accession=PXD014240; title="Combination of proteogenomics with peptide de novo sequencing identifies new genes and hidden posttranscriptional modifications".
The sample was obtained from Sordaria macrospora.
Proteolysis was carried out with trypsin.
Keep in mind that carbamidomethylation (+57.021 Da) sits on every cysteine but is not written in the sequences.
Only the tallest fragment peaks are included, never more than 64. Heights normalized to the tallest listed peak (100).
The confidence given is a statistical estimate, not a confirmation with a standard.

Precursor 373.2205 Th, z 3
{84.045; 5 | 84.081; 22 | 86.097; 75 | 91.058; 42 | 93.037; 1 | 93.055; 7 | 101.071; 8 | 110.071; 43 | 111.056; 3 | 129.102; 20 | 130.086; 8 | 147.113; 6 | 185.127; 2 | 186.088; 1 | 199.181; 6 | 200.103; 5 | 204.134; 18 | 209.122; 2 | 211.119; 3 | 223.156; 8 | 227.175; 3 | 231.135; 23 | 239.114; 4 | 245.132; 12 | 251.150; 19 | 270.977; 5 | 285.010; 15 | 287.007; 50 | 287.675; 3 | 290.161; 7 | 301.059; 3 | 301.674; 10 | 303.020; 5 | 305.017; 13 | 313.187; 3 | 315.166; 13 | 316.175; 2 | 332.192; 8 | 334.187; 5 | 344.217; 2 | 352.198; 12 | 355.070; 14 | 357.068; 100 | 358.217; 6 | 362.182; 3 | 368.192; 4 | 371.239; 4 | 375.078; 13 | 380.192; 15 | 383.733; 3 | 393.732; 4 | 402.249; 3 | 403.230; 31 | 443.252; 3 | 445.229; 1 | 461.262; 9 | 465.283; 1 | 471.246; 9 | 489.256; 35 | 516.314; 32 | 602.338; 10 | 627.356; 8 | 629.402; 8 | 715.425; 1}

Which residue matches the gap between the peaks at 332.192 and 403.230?
The gap equals 71.038 and corresponds to alanine (A), which has a residue mass of 71.037.

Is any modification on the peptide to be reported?
No, nothing to report.

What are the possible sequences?
* HLTHLLAQGK, 99%

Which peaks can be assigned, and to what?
[(147.113, "y1"), (204.134, "y2"), (332.192, "y3"), (403.230, "y4"), (516.314, "y5"), (629.402, "y6"), (383.733, "y7 2+"), (251.150, "b2"), (352.198, "b3"), (489.256, "b4"), (245.132, "b4 2+"), (602.338, "b5"), (301.674, "b5 2+"), (715.425, "b6"), (358.217, "b6 2+"), (393.732, "b7 2+"), (129.102, "y1-H2O"), (130.086, "y1-NH3"), (315.166, "y3-NH3"), (334.187, "b3-H2O"), (471.246, "b4-H2O"), (223.156, "a2"), (461.262, "a4"), (185.127, "int. LA"), (186.088, "int. QG"), (199.181, "int. LL-CO"), (200.103, "int. AQ"), (211.119, "int. TH-CO"), (227.175, "int. LL"), (239.114, "int. TH"), (313.187, "int. LAQ"), (465.283, "int. LTHL"), (84.045, "imm. Q-NH3"), (84.081, "imm. K-NH3"), (86.097, "imm. L/I"), (101.071, "imm. Q"), (110.071, "imm. H")]